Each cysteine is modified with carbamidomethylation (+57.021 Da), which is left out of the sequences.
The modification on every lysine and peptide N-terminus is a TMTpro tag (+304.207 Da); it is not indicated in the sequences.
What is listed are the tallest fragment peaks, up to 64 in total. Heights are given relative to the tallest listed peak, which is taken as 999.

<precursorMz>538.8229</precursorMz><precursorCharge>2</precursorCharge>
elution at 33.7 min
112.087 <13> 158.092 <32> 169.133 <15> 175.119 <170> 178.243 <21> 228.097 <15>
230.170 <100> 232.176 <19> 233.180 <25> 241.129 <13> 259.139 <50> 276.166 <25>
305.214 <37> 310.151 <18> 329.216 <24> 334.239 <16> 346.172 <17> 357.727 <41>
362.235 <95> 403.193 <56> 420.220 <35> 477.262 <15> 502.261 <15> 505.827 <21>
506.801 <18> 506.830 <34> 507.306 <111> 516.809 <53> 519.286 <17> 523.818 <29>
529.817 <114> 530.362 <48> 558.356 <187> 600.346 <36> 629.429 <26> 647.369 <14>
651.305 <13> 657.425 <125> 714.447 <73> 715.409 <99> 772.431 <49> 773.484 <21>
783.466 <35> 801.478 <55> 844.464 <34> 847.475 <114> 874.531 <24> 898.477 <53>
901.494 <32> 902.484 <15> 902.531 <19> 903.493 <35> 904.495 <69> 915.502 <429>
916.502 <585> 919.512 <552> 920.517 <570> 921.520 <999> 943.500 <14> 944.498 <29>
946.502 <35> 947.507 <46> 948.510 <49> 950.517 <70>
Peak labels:
* 558.356 = b3
* 175.119 = y1
* 657.425 = b4
* 529.817 = precursor-18^2
* 715.409 = y7
* 362.235 = b1
* 714.447 = b5
* 403.193 = y4-17
* 801.478 = b6
* 259.139 = y2-17
* 530.362 = a3
* 305.214 = cleaved tag
* 600.346 = y6-18
* 420.220 = y4
* 783.466 = b6-18
* 158.092 = y1-17
* 629.429 = a4
* 276.166 = y2
* 874.531 = a7
* 773.484 = a6
* 902.531 = b7
* 519.286 = y5
* 346.172 = y3-17
* 334.239 = a1
* 502.261 = y5-17
* 112.087 = imm R-17
Leading candidate: GPVVGSTR (0.99)
Modifications: only the fixed ones | Elemental formula: C40[13C]7H82N12[15N]2O14 | Monoisotopic mass: 1075.6310 Da | Error: +0.2 ppm | Bonds covered: 6 of 7 | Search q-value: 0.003 | From protein: Emerin (EMD, P50402) | Protein positions: 24-31 | Species: Homo sapiens | Neutral mass: 1075.631 Da | Termini: one end was not made by the enzyme

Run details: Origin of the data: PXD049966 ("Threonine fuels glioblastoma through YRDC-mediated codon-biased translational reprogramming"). In terms of species, the sample is from Homo sapiens. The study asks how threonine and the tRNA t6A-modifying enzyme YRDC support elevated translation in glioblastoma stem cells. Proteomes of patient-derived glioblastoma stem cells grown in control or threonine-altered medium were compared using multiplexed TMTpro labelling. Proteins were cut into peptides with trypsin. Mass spectrometer: Orbitrap Fusion Lumos. Fragmentation method: HCD.